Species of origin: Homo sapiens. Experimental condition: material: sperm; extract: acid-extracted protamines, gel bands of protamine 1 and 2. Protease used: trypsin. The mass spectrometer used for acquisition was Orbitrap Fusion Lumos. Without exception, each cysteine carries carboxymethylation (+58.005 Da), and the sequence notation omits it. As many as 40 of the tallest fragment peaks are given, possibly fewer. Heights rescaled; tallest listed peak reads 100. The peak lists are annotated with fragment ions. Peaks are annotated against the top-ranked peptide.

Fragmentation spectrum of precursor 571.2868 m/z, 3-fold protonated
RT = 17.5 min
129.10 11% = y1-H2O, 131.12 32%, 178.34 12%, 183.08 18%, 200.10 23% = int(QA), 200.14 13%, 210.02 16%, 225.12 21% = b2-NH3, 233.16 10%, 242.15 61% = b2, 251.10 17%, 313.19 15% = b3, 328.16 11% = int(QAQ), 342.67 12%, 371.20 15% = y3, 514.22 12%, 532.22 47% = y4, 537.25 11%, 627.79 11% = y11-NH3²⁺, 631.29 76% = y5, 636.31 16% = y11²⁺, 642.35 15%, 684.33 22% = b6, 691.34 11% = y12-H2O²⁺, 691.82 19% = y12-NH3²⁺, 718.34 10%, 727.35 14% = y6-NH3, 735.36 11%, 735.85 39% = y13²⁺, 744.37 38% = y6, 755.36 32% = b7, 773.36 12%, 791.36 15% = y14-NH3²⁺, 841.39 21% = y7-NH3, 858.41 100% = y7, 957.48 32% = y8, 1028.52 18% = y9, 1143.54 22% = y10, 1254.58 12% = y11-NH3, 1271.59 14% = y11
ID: LQAQQDAVNIVCHSK
ID confidence: 0.99
Modifications: only the fixed ones
Theoretical neutral mass: 1710.8359 Da
Matched intensity: 78%
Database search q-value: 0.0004
Protein's organism: Homo sapiens
Observed mass: 1710.839 Da
Residues the ladder does not order: L1-Q2, H13-K15